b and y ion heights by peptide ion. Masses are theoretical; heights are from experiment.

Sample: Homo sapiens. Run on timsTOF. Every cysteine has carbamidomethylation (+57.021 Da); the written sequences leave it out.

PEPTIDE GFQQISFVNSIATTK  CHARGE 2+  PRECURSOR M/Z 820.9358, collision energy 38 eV
-----
Mz 205.097 Int 236 b_2
Mz 248.160 Int 136 y_2
Mz 333.156 Int 204 b_3
Mz 349.208 Int 236 y_3
Mz 420.245 Int 387 y_4
Mz 461.214 Int 364 b_4
Mz 533.329 Int 188 y_5
Mz 574.298 Int 999 b_5
Mz 620.361 Int 412 y_6
Mz 661.330 Int 74 b_6
Mz 734.404 Int 476 y_7
Mz 808.399 Int 79 b_7
Mz 833.473 Int 364 y_8
Mz 907.467 Int 93 b_8
Mz 980.541 Int 216 y_9
Mz 1021.510 Int 83 b_9
Mz 1067.573 Int 592 y_10
Mz 1108.542 Int 79 b_10
Mz 1180.657 Int 423 y_11
Mz 1221.626 Int 219 b_11
Mz 1292.663 Int 95 b_12
Mz 1308.716 Int 129 y_12
Mz 1393.711 Int 53 b_13
Mz 1436.774 Int 64 y_13
Mz 1494.759 Int 67 b_14
-----

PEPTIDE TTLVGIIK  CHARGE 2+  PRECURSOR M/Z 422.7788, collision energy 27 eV
-----
Mz 260.197 Int 634 y_2
Mz 373.281 Int 379 y_3
Mz 430.302 Int 351 y_4
Mz 472.277 Int 442 b_5
Mz 529.371 Int 999 y_5
Mz 585.361 Int 351 b_6
Mz 642.455 Int 429 y_6
Mz 698.445 Int 292 b_7
Mz 743.503 Int 347 y_7
-----

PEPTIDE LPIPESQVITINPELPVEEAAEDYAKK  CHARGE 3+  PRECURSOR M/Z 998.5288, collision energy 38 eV
-----
Mz 550.324 Int 696 b_5
Mz 577.272 Int 725 y_10 2+
Mz 624.335 Int 999 y_5
Mz 675.333 Int 259 y_12 2+
Mz 824.415 Int 836 y_7
Mz 864.483 Int 363 b_8
Mz 895.452 Int 326 y_8
Mz 901.944 Int 733 y_16 2+
Mz 958.486 Int 259 y_17 2+
Mz 977.567 Int 466 b_9
Mz 1065.552 Int 896 y_19 2+
Mz 1191.698 Int 244 b_11
Mz 1252.606 Int 511 y_11
Mz 1305.741 Int 385 b_12
Mz 1335.679 Int 259 y_24 2+
Mz 1349.658 Int 385 y_12
Mz 1462.742 Int 333 y_13
Mz 1644.921 Int 266 b_15
-----

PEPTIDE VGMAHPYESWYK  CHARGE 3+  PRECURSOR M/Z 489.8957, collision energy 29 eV
-----
Mz 310.176 Int 314 y_2
Mz 438.200 Int 356 y_6 2+
Mz 443.200 Int 375 b_8 2+
Mz 486.716 Int 168 b_9 2+
Mz 486.727 Int 835 y_7 2+
Mz 496.255 Int 207 y_3
Mz 555.256 Int 364 y_8 2+
Mz 583.287 Int 314 y_4
Mz 590.775 Int 310 y_9 2+
Mz 593.286 Int 479 b_6
Mz 656.295 Int 945 y_10 2+
Mz 661.287 Int 390 b_11 2+
Mz 684.806 Int 999 y_11 2+
Mz 712.330 Int 237 y_5
Mz 875.393 Int 398 y_6
Mz 972.424 Int 230 b_9
Mz 972.446 Int 432 y_7
Mz 1109.505 Int 126 y_8
Mz 1180.542 Int 134 y_9
-----

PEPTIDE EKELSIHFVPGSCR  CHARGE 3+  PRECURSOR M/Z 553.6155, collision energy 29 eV
-----
Mz 288.632 Int 381 y_5 2+
Mz 335.150 Int 166 y_2
Mz 350.697 Int 201 b_6 2+
Mz 387.187 Int 122 b_3
Mz 419.227 Int 198 b_7 2+
Mz 422.182 Int 152 y_3
Mz 479.203 Int 334 y_4
Mz 480.229 Int 125 y_8 2+
Mz 492.761 Int 274 b_8 2+
Mz 500.271 Int 55 b_4
Mz 536.771 Int 261 y_9 2+
Mz 542.295 Int 196 b_9 2+
Mz 576.256 Int 999 y_5
Mz 580.287 Int 230 y_10 2+
Mz 587.304 Int 125 b_5
Mz 636.830 Int 261 y_11 2+
Mz 675.324 Int 169 y_6
Mz 700.388 Int 152 b_6
Mz 701.351 Int 173 y_12 2+
Mz 765.398 Int 185 y_13 2+
Mz 822.393 Int 325 y_7
Mz 837.446 Int 95 b_7
Mz 959.452 Int 184 y_8
Mz 984.515 Int 64 b_8
Mz 1159.568 Int 92 y_10
-----

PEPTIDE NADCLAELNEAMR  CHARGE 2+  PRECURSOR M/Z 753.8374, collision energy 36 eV
-----
Mz 301.114 Int 999 b_3
Mz 306.159 Int 657 y_2
Mz 377.197 Int 789 y_3
Mz 461.145 Int 510 b_4
Mz 506.239 Int 405 y_4
Mz 574.229 Int 824 b_5
Mz 620.282 Int 789 y_5
Mz 645.266 Int 503 b_6
Mz 733.366 Int 747 y_6
Mz 774.309 Int 370 b_7
Mz 862.409 Int 391 y_7
Mz 887.393 Int 601 b_8
Mz 933.446 Int 573 y_8
Mz 1046.530 Int 901 y_9
Mz 1206.561 Int 419 y_10
Mz 1321.588 Int 622 y_11
Mz 1332.556 Int 405 b_12
-----

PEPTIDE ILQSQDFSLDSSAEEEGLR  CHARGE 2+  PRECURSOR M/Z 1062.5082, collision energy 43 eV
-----
Mz 345.224 Int 655 y_3
Mz 355.234 Int 384 b_3
Mz 474.267 Int 258 y_4
Mz 570.325 Int 304 b_5
Mz 603.310 Int 609 y_5
Mz 685.352 Int 205 b_6
Mz 732.352 Int 245 y_6
Mz 803.389 Int 370 y_7
Mz 832.420 Int 999 b_7
Mz 890.421 Int 205 y_8
Mz 919.452 Int 357 b_8
Mz 977.453 Int 251 y_9
Mz 1032.536 Int 410 b_9
Mz 1092.480 Int 496 y_10
Mz 1205.564 Int 384 y_11
Mz 1234.595 Int 238 b_11
Mz 1292.596 Int 318 y_12
Mz 1439.665 Int 390 y_13
Mz 1682.750 Int 251 y_15
-----

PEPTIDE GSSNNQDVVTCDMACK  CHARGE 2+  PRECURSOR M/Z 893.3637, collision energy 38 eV
-----
Mz 378.181 Int 736 y_3
Mz 460.179 Int 704 b_5
Mz 509.221 Int 610 y_4
Mz 588.237 Int 526 b_6
Mz 624.248 Int 925 y_5
Mz 703.264 Int 736 b_7
Mz 784.279 Int 999 y_6
Mz 802.333 Int 620 b_8
Mz 885.326 Int 631 y_7
Mz 901.401 Int 463 b_9
Mz 984.395 Int 494 y_8
Mz 1083.463 Int 831 y_9
Mz 1162.479 Int 421 b_11
Mz 1198.490 Int 589 y_10
Mz 1277.506 Int 568 b_12
Mz 1326.549 Int 589 y_11
Mz 1440.592 Int 683 y_12
-----